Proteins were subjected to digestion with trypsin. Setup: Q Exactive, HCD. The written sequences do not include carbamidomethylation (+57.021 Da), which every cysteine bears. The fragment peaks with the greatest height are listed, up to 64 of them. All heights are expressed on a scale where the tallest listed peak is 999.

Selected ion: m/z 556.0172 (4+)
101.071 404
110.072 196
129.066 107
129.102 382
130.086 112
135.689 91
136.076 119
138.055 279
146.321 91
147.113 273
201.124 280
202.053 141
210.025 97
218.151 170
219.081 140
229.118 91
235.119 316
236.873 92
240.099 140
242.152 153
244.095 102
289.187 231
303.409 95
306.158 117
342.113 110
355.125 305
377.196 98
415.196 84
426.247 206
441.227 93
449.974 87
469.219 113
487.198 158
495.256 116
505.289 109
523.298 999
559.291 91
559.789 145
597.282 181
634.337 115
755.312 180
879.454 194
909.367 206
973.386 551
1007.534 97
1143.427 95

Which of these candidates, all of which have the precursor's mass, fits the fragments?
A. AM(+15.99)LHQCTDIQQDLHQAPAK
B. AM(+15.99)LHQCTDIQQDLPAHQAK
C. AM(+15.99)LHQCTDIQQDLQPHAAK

Answer: C, AM(+15.99)LHQCTDIQQDLQPHAAK. Per candidate, the matched b and y ions number 10 for A, 10 for B and 12 for C.

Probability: 0.99
Ions assigned: {"y5": 523.298, "b8": 973.386, "imm Q": 101.071, "y1-H2O": 129.102, "b4²⁺": 235.119, "y2-NH3": 201.124, "y1": 147.113, "y3": 289.187, "y4": 426.247, "imm H": 110.072, "b5": 597.282, "y2": 218.151, "b8²⁺": 487.198, "internal-IQ": 242.152, "y10-NH3²⁺": 559.789, "b2": 219.081, "internal-PHA": 306.158, "y9-H2O²⁺": 495.256, "y6-NH3": 634.337, "b4": 469.219, "y1-NH3": 130.086, "internal-QD": 244.095, "internal-PHAA": 377.196, "y9": 1007.534, "a4": 441.227, "internal-DI": 229.118, "y10-H2O²⁺": 559.291}